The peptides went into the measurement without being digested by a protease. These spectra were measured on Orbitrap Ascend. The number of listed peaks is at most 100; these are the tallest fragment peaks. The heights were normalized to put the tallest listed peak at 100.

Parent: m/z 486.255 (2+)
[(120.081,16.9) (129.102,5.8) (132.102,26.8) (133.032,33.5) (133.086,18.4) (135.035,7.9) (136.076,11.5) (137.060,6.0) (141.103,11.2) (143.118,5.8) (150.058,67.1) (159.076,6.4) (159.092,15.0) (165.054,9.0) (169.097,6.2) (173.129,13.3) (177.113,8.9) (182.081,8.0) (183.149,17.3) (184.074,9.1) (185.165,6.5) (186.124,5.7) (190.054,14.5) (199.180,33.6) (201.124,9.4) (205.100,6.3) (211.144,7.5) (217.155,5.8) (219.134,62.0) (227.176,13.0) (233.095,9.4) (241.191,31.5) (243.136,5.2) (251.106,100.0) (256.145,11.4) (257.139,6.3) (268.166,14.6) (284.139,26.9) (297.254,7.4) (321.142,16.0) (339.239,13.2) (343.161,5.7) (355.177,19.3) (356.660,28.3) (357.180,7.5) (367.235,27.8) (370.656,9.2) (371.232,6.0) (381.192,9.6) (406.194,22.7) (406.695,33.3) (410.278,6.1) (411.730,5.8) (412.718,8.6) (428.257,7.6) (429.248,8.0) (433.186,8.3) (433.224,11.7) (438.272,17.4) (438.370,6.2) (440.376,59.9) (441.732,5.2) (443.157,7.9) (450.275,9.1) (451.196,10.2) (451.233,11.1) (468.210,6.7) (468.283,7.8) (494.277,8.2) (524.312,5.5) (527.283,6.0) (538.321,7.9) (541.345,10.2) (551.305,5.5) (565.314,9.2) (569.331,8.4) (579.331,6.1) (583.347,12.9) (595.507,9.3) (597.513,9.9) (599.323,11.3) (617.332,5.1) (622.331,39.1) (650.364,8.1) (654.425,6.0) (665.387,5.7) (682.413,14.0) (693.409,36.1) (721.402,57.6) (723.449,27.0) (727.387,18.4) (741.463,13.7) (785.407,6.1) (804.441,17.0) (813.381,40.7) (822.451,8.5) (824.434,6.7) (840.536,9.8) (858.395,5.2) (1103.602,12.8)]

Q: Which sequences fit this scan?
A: APWPIGVTM [near certain]

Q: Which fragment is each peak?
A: 141.103 -> a2, 150.058 -> y1, 159.092 -> imm. W, 169.097 -> b2, 233.095 -> y2-H2O, 251.106 -> y2, 268.166 -> internal PIG, 355.177 -> b3, 367.235 -> internal PIGV, 371.232 -> internal IGVT, 381.192 -> internal PWP, 468.283 -> internal PIGVT, 494.277 -> internal PWPI, 565.314 -> b5, 599.323 -> y6-H2O, 617.332 -> y6, 622.331 -> b6, 650.364 -> internal PWPIGV, 693.409 -> a7, 721.402 -> b7, 785.407 -> y7-H2O, 804.441 -> b8-H2O, 822.451 -> b8

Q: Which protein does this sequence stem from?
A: Pre-mRNA-splicing factor 18 (PRPF18, Q99633), residues 277 to 285.

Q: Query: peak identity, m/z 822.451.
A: m/z 822.451: b8, the first 8 residues (APWPIGVT), charge 1+.

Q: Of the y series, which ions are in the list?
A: y1, y2 and y6.